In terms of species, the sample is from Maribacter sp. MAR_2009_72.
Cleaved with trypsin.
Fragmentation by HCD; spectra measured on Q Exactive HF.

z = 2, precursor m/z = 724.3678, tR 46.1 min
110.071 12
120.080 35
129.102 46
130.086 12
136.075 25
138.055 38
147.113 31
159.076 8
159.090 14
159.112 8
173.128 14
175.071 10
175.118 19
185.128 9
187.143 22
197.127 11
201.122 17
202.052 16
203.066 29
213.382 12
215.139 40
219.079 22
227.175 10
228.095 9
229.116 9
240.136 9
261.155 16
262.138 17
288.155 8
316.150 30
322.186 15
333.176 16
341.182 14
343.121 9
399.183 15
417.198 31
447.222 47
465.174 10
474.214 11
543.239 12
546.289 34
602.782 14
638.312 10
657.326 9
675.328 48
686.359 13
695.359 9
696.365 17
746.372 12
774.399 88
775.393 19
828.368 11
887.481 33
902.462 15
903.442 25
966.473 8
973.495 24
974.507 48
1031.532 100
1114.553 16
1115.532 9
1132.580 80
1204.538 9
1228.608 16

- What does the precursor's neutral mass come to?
  By the relation M = (m/z − 1.00728) × 2, M is 1446.721 Da.

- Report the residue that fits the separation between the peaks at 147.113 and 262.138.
  A difference of 115.025 is observed; it matches aspartate (D), residue mass 115.027.

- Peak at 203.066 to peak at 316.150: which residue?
  Observed 113.084, residue mass 113.084, matched to leucine or isoleucine (L/I).

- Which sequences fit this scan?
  {"SDITGSIVEVNADK": "99%"}

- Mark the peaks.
  m/z 129.102: y1-18
m/z 130.086: y1-17
m/z 147.113: y1
m/z 159.076: int(TG)
m/z 173.128: int(SI-28)
m/z 175.071: a2
m/z 187.143: int(IT-28)
m/z 197.127: int(IT-18)
m/z 201.122: int(SI)
m/z 203.066: b2
m/z 215.139: int(IT)
m/z 229.116: int(DI)
m/z 262.138: y2
m/z 288.155: a3
m/z 316.150: b3
m/z 333.176: y3
m/z 399.183: b4-18
m/z 417.198: b4
m/z 447.222: y4
m/z 474.214: b5
m/z 543.239: b6-18
m/z 546.289: y5
m/z 657.326: y6-18
m/z 675.328: y6
m/z 774.399: y7
m/z 887.481: y8
m/z 974.507: y9
m/z 1031.532: y10
m/z 1132.580: y11

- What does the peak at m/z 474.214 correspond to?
  For m/z 474.214, the assignment is b5: the first 5 residues (SDITG), charge 1+.